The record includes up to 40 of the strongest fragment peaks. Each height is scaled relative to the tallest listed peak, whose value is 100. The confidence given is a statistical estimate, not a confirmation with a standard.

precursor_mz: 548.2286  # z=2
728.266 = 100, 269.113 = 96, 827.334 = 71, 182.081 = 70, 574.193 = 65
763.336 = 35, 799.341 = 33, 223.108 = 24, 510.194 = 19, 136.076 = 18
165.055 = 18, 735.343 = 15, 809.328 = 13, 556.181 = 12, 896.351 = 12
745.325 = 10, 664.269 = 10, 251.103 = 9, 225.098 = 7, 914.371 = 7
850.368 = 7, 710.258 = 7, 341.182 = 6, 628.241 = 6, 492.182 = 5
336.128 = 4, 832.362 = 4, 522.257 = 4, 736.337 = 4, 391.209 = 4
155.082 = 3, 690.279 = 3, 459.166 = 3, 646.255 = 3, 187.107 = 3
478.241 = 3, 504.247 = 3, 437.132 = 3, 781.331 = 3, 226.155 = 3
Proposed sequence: HSM[Oxidation]SDPGVSY (0.99)
Calculated mass: 1094.4339 Da; Precursor mass error: +8.0 ppm; Backbone bonds with an ion: 7 of 9; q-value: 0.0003; Order taken from the database: H1-S2, M3-S4
Assigned peaks:
136.076 → immonium Y
155.082 → int PG
182.081 → y1
187.107 → int VS
225.098 → b2
251.103 → y2-H2O
269.113 → y2
336.128 → b6(2+)
341.182 → int PGVS
437.132 → int SM[Oxidation]SD
459.166 → b4
504.247 → y5-H2O
510.194 → b5-CH4SO
522.257 → y5
556.181 → b5-H2O
574.193 → b5
664.269 → b7-CH4SO
710.258 → b7-H2O
728.266 → b7
763.336 → b8-CH4SO
799.341 → a8
809.328 → b8-H2O
827.334 → b8
850.368 → b9-CH4SO
896.351 → b9-H2O
914.371 → b9

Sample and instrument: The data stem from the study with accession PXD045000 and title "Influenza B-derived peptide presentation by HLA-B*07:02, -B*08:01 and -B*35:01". Taxon: Homo sapiens. The analysis was done without digesting the sample with a protease. These spectra were measured on Q Exactive.